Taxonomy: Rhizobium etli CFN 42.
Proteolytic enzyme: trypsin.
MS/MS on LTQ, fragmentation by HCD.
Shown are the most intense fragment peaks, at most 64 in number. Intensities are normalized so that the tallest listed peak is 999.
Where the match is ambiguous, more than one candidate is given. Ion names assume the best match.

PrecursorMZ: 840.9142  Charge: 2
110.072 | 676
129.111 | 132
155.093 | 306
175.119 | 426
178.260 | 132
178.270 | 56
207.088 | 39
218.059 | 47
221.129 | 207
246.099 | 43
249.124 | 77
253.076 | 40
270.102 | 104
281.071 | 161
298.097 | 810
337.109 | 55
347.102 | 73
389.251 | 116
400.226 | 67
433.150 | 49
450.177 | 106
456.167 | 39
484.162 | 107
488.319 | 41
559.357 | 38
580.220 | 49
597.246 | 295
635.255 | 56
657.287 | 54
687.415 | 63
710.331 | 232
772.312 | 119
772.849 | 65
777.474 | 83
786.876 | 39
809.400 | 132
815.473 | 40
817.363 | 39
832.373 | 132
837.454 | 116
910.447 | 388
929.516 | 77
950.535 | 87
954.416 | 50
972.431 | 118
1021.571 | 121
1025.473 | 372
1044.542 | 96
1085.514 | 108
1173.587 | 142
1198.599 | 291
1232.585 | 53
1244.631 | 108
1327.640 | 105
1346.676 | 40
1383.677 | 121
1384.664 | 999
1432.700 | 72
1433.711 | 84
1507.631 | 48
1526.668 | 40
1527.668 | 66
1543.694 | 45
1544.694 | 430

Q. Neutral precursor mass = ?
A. Subtract 1.00728 from the m/z and multiply the result by 2: 1679.814 Da.

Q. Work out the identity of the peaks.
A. y1+ at 175.12, y3+ at 389.25, y4+ at 488.32, y5+ at 559.36, y6+ at 687.42, y7+ at 815.47, y8+ at 929.52, y9+ at 1044.54, y10+ at 1173.59, y11+ at 1244.63, y13+ at 1432.70, b2+ at 249.12, a2+ at 221.13, y13+ isotope at 1433.71

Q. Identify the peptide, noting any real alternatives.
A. TFSTAEDNQQAVTIR
Confidence in the match: high